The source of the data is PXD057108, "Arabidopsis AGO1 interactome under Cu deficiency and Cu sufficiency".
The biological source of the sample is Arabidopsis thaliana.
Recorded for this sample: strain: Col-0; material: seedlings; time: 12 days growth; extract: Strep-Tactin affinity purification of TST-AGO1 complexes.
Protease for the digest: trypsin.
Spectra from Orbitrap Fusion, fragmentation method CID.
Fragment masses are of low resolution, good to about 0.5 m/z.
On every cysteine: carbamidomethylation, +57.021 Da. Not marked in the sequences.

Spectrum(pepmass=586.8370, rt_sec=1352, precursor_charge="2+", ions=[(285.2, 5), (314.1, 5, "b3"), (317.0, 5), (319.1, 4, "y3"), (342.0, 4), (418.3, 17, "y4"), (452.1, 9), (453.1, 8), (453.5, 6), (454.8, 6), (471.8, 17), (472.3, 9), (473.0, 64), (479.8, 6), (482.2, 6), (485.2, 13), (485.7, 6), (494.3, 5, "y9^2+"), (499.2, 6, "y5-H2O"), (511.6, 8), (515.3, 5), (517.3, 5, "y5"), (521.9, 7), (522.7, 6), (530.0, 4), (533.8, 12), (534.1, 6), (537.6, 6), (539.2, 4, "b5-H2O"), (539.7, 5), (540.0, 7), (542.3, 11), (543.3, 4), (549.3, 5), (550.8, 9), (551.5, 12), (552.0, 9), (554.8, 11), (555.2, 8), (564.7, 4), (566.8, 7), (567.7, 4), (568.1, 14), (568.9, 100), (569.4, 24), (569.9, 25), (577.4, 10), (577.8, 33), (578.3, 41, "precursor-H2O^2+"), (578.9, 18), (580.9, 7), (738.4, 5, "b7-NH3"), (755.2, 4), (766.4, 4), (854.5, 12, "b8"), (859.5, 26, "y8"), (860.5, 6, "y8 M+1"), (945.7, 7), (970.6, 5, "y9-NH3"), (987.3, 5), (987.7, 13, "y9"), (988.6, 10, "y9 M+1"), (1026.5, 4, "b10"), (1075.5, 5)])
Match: GKQNEVVVATK
Posterior probability: 0.99
Modifications: none
Elemental formula: C50H89N15O17
Monoisotopic mass: 1171.6561 Da
Precursor error: +2.9 ppm
Explained intensity: 23%
Backbone bonds with an ion: 6 of 10
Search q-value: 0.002
Measured neutral mass: 1171.659 Da